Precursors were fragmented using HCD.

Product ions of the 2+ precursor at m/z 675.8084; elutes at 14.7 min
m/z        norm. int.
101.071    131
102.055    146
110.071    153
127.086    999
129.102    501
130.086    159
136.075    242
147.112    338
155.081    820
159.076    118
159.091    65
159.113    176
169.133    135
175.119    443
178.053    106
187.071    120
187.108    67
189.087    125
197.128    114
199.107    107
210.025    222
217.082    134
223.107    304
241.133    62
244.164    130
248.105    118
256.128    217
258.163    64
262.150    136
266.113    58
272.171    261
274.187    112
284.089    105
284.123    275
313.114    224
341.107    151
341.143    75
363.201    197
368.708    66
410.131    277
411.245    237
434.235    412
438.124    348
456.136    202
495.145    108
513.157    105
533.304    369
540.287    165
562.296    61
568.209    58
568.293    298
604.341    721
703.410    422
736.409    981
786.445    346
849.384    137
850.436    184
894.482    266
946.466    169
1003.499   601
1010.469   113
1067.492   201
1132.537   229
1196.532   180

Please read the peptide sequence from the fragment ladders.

The precursor ion at m/z 675.8084 carries charge 2+, so its neutral mass is 1349.602 Da.

y-ion ladder, read starting at the C-terminus, from H2O plus a proton (19.018):
y1 175.119: +156.101 = R
y2 262.150: +87.031 = S
y3 363.201: +101.051 = T
y4 434.235: +71.034 = A
y5 533.304: +99.069 = V
y6 604.341: +71.037 = A
y7 703.410: +99.069 = V
y8 850.436: +147.026 = M(+15.99)
y9 1010.469: +160.033 = C(+57.02)
y10 1067.492: +57.023 = G
y11 1196.532: +129.040 = E
Subtract the last y ion from the whole peptide (MH+): 154.08 = a gap consistent with G + P

b series, read from the N-terminus, starting from a proton (1.007):
b2 155.081: +154.074 = a gap consistent with G + P
b3 284.123: +129.042 = E
b4 341.143: +57.020 = G

Combined: {154.074}EGC[+57.0215]M[+15.9949]VAVATSR. These steps give only the mass of each gap.

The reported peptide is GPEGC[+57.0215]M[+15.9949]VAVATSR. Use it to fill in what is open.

154.074 = GP (calculated 154.074)
Whole peptide: calculated 1349.607 Da, measured 1349.602.

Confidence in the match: 99%
Ions assigned: 127.086 -> a2, 155.081 -> b2, 604.341 -> y6, 1003.499 -> y10-64, 175.119 -> y1, 703.410 -> y7, 434.235 -> y4, 533.304 -> y5, 786.445 -> y8-64, 284.123 -> b3, 1132.537 -> y11-64, 256.128 -> a3, 1067.492 -> y10, 363.201 -> y3, 850.436 -> y8, 1196.532 -> y11, 102.055 -> E immonium, 262.150 -> y2, 1010.469 -> y9, 341.143 -> b4, 266.113 -> b3-18